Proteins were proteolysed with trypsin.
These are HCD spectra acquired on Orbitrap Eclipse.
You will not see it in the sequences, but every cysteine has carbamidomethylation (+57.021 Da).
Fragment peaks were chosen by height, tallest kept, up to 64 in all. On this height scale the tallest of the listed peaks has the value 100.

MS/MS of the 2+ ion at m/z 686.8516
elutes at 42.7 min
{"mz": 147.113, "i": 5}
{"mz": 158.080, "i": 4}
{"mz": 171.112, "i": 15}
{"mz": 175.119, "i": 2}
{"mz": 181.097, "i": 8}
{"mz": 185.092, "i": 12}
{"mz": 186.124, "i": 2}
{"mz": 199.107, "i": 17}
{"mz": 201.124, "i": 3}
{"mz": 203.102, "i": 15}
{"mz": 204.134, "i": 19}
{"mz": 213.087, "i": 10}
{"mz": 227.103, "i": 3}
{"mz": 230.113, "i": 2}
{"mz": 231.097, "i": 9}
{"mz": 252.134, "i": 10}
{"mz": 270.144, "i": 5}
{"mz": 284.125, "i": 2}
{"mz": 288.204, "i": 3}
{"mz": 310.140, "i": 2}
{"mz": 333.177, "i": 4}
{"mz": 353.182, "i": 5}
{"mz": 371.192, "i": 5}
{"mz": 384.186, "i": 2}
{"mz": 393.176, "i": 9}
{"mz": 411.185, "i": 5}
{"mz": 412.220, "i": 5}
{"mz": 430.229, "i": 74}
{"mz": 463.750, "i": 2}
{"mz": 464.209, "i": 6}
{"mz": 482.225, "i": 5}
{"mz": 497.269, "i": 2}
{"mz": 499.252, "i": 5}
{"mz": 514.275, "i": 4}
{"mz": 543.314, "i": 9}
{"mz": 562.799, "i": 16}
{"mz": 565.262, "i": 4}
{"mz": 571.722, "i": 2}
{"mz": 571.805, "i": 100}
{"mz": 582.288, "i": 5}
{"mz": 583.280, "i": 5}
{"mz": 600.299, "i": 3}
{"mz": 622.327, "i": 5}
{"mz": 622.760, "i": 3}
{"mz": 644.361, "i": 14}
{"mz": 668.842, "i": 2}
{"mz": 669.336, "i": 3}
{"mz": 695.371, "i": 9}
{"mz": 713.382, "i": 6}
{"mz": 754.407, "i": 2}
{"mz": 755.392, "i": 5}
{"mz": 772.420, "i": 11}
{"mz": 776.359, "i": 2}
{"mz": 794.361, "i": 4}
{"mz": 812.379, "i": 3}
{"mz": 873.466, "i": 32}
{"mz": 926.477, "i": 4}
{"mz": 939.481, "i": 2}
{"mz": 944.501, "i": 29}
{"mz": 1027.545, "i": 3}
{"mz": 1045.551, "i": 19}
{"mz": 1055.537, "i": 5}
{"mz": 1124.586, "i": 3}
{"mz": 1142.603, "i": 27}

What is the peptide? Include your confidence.
ETPTATQTLPEGK
Certainty: almost certain, 99%

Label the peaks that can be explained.
147.113 = y1; 171.112 = int TP-CO; 181.097 = int TP-H2O; 186.124 = y2-H2O; 199.107 = int TP; 203.102 = a2; 204.134 = y2; 213.087 = b2-H2O; 227.103 = int PE; 230.113 = int TQ; 231.097 = b2; 252.134 = int PTA-H2O; 270.144 = int PTA; 284.125 = int PEG; 310.140 = b3-H2O; 333.177 = y3; 371.192 = int TPTA; 411.185 = b4-H2O; 412.220 = y4-H2O; 430.229 = y4; 463.750 = y9-H2O^2; 482.225 = b5-H2O; 499.252 = int PTATQ; 514.275 = y10-H2O^2; 543.314 = y5; 562.799 = y11-H2O^2; 571.805 = y11^2; 600.299 = int PTATQT; 622.327 = y12^2; 644.361 = y6; 754.407 = y7-H2O; 755.392 = y7-NH3; 772.420 = y7; 812.379 = b8-H2O; 873.466 = y8; 944.501 = y9; 1027.545 = y10-H2O; 1045.551 = y10; 1124.586 = y11-H2O; 1142.603 = y11

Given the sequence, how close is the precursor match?
Computed m/z 686.8514, giving +0.3 ppm error.